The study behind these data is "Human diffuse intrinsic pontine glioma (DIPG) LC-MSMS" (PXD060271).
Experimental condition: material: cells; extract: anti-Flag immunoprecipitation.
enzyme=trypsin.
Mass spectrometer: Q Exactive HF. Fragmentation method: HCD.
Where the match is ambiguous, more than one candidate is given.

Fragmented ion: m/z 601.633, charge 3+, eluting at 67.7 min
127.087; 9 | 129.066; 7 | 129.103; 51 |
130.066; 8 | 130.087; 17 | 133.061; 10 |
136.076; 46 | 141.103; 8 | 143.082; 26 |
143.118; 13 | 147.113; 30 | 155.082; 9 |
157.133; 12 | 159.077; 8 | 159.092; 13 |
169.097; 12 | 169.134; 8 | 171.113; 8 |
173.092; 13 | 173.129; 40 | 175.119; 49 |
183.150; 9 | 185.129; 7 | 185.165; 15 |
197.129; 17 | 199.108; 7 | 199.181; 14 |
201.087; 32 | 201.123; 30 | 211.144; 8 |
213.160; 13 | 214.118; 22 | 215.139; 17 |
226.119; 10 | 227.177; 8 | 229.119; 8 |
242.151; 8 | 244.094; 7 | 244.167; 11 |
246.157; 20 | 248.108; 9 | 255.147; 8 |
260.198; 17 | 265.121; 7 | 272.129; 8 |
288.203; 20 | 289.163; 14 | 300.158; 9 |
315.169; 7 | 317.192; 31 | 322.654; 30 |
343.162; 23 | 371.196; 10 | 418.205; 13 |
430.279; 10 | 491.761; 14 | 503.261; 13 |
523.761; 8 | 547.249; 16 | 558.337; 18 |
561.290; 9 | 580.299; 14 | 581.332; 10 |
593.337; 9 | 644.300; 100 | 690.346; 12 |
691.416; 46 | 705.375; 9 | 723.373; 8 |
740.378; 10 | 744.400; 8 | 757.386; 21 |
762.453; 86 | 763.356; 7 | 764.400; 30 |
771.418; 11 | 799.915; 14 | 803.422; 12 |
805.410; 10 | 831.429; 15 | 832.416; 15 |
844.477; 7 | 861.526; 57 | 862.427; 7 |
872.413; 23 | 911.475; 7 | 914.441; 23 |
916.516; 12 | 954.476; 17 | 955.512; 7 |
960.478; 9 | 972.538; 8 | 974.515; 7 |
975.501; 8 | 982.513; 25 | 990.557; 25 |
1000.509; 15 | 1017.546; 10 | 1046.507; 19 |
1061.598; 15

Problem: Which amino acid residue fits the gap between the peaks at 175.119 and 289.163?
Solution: It works out to 114.044, which fits asparagine (N) (residue mass 114.043).

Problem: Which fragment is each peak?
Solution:
y1 +R	175.119
y2 +N	289.163
y3 +E	418.205
y4 +E	547.249
y5 +P	644.300
y5++	322.654
y6 +L	757.386
y7 +D	872.413
y13++	764.400
y14++ +A	799.915
b7	832.416
b9 +VD	1046.507
b9++	523.761
b10++ +L	580.299
y4-H2O++	265.121
b9-CH4SO	982.513
a2	248.108
int GVVD	371.196
int PGVVDL	581.332

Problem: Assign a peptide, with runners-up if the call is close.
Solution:
1. (+57.02)-M(+15.99)AFRPGVVDLPEENR (strong)

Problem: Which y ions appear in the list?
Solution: y1, y2, y3, y4, y5, y6, y7, y13 and y14.

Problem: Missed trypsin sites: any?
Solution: There are none.

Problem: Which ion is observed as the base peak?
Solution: The annotation at m/z 644.300 is y5, which stands for the last 5 residues (PEENR), charge 1+.